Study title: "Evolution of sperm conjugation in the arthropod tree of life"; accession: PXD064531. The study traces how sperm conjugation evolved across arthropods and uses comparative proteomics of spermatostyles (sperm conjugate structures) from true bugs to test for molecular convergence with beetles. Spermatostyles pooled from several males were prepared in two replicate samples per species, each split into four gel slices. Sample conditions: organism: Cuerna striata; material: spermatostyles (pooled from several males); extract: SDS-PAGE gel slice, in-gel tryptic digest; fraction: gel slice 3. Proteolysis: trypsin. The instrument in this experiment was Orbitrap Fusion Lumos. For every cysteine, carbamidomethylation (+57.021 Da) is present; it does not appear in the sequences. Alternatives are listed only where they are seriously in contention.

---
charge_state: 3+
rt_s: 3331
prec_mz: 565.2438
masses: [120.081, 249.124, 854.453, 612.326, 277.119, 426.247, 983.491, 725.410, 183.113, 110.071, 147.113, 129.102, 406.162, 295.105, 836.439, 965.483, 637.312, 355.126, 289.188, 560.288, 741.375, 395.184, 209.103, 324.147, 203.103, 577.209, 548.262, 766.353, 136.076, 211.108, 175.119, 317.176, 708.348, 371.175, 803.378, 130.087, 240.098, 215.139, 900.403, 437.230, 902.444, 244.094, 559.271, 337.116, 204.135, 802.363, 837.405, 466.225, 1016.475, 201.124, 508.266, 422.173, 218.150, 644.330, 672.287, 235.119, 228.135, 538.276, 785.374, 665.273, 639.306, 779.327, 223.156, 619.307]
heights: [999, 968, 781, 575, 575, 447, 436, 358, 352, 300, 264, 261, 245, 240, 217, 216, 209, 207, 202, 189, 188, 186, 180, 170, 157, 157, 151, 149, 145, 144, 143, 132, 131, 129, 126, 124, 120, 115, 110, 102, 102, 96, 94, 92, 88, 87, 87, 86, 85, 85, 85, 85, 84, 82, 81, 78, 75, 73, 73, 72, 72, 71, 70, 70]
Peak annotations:
147.113	y1
422.173	y3
779.327	y6
559.271	y9 2+
577.209	b4
129.102	y1-H2O
130.087	y1-NH3
110.071	imm H
136.076	imm Y
Rank 1: HM[+15.9949]YEPQIEDICDK
Confidence in the match: 90%
Mods: oxidation on M2
Chemical formula: C71H108N18O26S2
Theoretical neutral mass: 1692.7124 Da
Precursor mass error: -1.6 ppm
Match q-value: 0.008
Neutral mass: 1692.710 Da
Residues the ladder does not order: H1-E4, P5-I7, E8-I10, C11-D12
Likely co-fragmented peptide: FEEIWHAAK (2+), giving y2 218.150, b2 277.119, y3 289.188, b3 406.162, y4 426.247, y5 612.326, y6 725.410, y7 854.453, y8 983.491